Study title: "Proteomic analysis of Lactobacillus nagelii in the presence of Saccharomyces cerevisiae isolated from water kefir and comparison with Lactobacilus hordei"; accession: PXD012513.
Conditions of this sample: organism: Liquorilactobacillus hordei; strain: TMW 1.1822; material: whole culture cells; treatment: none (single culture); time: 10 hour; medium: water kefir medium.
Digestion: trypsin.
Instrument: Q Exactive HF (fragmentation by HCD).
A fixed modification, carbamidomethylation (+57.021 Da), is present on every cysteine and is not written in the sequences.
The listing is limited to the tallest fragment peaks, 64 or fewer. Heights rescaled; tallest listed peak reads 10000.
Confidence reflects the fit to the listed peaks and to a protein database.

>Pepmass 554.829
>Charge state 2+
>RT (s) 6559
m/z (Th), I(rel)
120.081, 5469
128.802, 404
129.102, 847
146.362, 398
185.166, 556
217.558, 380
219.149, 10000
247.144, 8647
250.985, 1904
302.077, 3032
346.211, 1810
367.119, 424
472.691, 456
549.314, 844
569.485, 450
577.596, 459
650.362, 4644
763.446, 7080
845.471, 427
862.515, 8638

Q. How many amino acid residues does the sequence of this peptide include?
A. The peptide is 9 residues long.

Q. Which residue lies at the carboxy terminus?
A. R, that is, arginine.

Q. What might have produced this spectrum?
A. {"VFVLTNIFR": "confident"}

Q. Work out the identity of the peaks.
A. 120.08 is F immonium, 219.15 is a2, 247.14 is b2, 346.21 is b3, 549.31 is y4, 650.36 is y5, 763.45 is y6, 862.52 is y7